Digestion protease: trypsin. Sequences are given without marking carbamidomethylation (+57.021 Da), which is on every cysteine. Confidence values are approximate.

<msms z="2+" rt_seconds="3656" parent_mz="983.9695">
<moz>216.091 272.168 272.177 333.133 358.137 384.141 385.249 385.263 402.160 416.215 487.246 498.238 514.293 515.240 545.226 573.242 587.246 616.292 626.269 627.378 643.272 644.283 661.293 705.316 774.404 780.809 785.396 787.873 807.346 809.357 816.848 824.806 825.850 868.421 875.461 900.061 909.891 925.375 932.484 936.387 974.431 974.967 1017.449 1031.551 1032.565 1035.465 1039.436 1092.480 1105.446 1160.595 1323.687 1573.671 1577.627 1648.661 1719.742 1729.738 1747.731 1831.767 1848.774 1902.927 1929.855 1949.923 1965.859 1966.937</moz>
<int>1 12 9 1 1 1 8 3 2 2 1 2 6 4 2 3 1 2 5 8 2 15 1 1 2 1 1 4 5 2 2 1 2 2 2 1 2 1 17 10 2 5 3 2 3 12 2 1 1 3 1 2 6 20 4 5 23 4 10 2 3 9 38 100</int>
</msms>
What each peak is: y2 +PR at 272.168; y3 +I at 385.249; y4 +E at 514.293; y5 +I at 627.378; y6 +M(ox) at 774.404; y7 +T at 875.461; y8 +G at 932.484; y9 +V at 1031.551; y10 +E at 1160.595; b5 at 402.160; b6 +L at 515.240; b7 +E at 644.283; b8 +Y at 807.346; b9 +E at 936.387; b10 +V at 1035.465; b11 +G at 1092.480; b5-H2O at 384.141; b7-H2O at 626.269; b10-H2O at 1017.449; a6 at 487.246; a7 at 616.292; parent-H2O++ at 974.967; parent at 1966.937
Peptide candidates:
#1 AAGSDLEYEVGTM(ox)IEIPR, very strong, 99%
Modifications: oxidation on M13
Molecular formula: C84H135N21O31S
Mass error: -5.5 ppm
Explained intensity: 55%
Bond coverage: 12 of 17
Precursor neutral mass: 1965.924 Da
Order not fixed by the main ion series: A1-D5, P17-R18